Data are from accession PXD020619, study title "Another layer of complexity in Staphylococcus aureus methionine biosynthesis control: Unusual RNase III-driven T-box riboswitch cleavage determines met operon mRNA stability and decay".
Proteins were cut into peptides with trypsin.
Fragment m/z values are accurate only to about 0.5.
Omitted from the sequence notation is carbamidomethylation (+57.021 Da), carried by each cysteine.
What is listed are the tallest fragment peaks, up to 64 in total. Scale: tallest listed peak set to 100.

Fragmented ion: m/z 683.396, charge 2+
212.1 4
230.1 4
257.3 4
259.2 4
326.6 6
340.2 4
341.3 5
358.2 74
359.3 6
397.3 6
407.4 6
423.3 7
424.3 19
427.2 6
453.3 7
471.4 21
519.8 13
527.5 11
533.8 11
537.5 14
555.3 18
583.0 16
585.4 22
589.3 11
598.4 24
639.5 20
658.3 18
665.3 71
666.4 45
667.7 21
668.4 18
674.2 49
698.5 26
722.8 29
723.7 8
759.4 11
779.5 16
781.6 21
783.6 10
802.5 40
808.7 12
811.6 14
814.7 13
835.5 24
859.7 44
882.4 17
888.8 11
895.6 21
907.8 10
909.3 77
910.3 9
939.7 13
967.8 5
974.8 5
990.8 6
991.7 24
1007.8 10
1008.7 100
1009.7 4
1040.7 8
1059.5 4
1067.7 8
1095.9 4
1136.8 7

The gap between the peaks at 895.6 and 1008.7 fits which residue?
The difference is 113.1, which corresponds to leucine or isoleucine (L/I), residue mass 113.1.

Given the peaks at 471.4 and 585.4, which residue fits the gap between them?
Measured gap 114.0 versus residue mass 114.0: a match to asparagine (N).

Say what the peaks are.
[(358.2, "y3 +PNK"), (471.4, "y4 +I"), (585.4, "y5 +N"), (698.5, "y6 +L"), (811.6, "y7 +L"), (939.7, "y8 +Q"), (1067.7, "y9 +Q"), (598.4, "y10²⁺ +Q"), (427.2, "b4"), (555.3, "b5 +Q"), (781.6, "b7 +LL"), (895.6, "b8 +N"), (1008.7, "b9 +I"), (340.2, "y3-H2O"), (341.3, "y3-NH3"), (453.3, "y4-H2O"), (990.8, "b9-H2O"), (991.7, "b9-NH3"), (527.5, "a5"), (674.2, "precursor-H2O²⁺"), (359.3, "y3+i"), (1009.7, "b9+i")]

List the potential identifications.
AVQQQLLNIPNK (prob. 0.99)

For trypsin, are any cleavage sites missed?
The peptide contains none.

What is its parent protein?
DNA polymerase beta (rpoD, A0A0H3KFV8), residues 205 to 216.

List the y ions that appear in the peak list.
y3, y4, y5, y6, y7, y8, y9 and y10.

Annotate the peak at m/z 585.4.
The annotation at m/z 585.4 is y5, which stands for the last 5 residues (NIPNK), charge 1+.